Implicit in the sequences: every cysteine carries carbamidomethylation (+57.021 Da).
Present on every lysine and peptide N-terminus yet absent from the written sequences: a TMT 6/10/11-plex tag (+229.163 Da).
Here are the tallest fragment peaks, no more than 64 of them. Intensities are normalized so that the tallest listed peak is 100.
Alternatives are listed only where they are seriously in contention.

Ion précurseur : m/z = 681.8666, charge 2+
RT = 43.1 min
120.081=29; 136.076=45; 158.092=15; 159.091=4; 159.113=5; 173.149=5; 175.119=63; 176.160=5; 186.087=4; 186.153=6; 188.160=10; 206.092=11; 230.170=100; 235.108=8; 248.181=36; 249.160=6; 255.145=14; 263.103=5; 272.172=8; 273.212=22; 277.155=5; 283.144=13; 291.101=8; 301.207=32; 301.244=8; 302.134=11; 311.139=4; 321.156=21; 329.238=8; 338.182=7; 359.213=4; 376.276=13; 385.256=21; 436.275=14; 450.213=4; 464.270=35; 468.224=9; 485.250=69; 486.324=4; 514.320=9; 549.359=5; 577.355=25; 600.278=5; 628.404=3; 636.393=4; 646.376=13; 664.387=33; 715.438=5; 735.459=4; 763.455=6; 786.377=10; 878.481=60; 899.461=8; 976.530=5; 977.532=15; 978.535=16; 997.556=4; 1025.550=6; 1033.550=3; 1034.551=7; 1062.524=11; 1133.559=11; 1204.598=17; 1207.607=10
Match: AYLSVDFYR (0.99)
PTMs: only the fixed ones
Formula: C62[13C]4H96N13[15N]O17
Calculated monoisotopic mass: 1361.7182 Da
Share of listed intensity explained: 72%
Cleavages seen: 8 of 8
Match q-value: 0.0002
Source protein: Sodium-dependent dopamine transporter (Slc6a3, P23977)
Position in protein: 295-303
Residues the ladder does not order: none
Fragment matches: {"175.119": "y1", "338.182": "y2", "485.250": "y3", "600.278": "y4", "786.377": "y6", "899.461": "y7", "1062.524": "y8", "301.207": "b1", "464.270": "b2", "577.355": "b3", "664.387": "b4", "763.455": "b5", "878.481": "b6", "1025.550": "b7", "158.092": "y1-NH3", "321.156": "y2-NH3", "468.224": "y3-NH3", "646.376": "b4-H2O", "273.212": "a1", "436.275": "a2", "549.359": "a3", "636.393": "a4", "735.459": "a5", "997.556": "a7", "235.108": "int(DF-CO)", "249.160": "int(YL-CO)", "263.103": "int(DF)", "277.155": "int(YL)", "283.144": "int(FY-CO)", "302.134": "int(SVD)", "311.139": "int(FY)", "120.081": "imm(F)", "136.076": "imm(Y)", "230.170": "cleaved tag"}

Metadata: This sample is of Rattus norvegicus origin. The sample: material: whole brain. Proteins were digested with trypsin. Spectra from Orbitrap Fusion, fragmentation method HCD.